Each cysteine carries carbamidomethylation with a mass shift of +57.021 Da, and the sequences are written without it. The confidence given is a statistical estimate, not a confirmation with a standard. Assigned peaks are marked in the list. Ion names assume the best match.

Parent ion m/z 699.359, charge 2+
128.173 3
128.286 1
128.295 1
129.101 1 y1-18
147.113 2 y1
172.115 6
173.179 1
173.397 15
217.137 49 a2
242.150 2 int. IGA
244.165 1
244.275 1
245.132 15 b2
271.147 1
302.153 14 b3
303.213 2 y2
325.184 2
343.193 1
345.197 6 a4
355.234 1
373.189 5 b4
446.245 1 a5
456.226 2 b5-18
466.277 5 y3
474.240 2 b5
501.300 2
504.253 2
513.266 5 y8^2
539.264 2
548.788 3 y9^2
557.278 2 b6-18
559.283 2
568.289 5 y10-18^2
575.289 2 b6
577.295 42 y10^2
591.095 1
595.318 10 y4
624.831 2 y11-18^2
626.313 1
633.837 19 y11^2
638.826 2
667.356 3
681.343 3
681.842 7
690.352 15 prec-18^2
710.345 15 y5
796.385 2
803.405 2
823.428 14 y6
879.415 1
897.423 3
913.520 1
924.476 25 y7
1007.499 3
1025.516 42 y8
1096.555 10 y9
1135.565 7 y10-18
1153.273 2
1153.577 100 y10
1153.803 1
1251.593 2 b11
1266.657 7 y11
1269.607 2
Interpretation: MIGATTLDEYRK (confident, 99%)
Backbone bonds with an ion: 11 of 11
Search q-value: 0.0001
Protein: Chaperone protein ClpB (clpB, A0A0D8FVV8)
Protein positions: 298-309

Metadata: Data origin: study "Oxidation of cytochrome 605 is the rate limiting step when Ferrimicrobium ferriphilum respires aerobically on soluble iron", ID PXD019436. The analysed material came from Ferrimicrobium acidiphilum DSM 19497. Recorded for this sample: run type: fraction series; strain: DSM 19497; material: cells; fraction: basic reverse phase fraction 09. Digestion was done with trypsin. Fragmentation was carried out by HCD, with Orbitrap Fusion as the instrument.